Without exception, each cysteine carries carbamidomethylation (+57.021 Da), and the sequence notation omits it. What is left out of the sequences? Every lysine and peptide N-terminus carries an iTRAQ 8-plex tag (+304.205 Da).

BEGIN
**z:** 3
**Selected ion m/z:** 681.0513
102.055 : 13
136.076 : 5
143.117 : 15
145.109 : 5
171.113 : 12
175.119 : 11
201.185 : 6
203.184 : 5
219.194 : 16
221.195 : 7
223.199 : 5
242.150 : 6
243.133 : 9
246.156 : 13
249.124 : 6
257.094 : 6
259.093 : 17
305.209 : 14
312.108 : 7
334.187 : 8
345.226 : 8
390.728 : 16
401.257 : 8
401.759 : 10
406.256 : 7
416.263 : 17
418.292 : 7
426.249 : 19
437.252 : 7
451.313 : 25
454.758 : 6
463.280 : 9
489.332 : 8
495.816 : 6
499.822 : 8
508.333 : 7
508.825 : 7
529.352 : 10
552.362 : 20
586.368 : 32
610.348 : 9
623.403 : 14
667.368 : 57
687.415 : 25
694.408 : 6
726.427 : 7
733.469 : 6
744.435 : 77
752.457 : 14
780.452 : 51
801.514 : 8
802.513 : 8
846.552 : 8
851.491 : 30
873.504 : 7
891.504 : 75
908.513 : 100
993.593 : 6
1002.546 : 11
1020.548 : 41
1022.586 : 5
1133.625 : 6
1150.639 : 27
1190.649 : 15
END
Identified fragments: 908.513 [b7], 744.435 [y8], 891.504 [y9], 667.368 [b4], 780.452 [b5], 1020.548 [y10], 586.368 [y6], 851.491 [b6], 1150.639 [b9], 687.415 [y7], 416.263 [y4], 143.117 [GL-28 internal], 1190.649 [y12], 752.457 [a5], 246.156 [y2], 102.055 [E immonium], 171.113 [GL internal], 1002.546 [y10-18], 175.119 [y1], 529.352 [y5], 243.133 [LE internal], 610.348 [b3], 463.280 [b2], 345.226 [y3], 437.252 [y9-18^2], 726.427 [y8-18], 873.504 [y9-18], 406.256 [b1], 242.150 [GLA internal], 1133.625 [y11]
Peptide call: TGFGLAGLEFGTGLAVAR
Probability correct: 99%
Precursor error: +0.5 ppm
Matched intensity: 70%
Backbone bonds with an ion: 17 of 17
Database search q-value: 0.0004
From protein: FYVE-type domain-containing protein (PTTT1_LOCUS30288, A0A8J9T6C5)
Organism: Phaeodactylum tricornutum
Order not fixed by the main ion series: none

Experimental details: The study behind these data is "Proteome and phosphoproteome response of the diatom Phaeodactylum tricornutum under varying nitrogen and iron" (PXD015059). The sample was taken from Phaeodactylum tricornutum. Trypsin digestion, iTRAQ 8-plex labelling, fractionation, IMAC phosphopeptide enrichment for phospho runs, LC-MS/MS on LTQ Orbitrap Velos or Velos Pro. Sample conditions: material: cells. Proteolysis: trypsin. The spectra were recorded on LTQ Orbitrap Velos.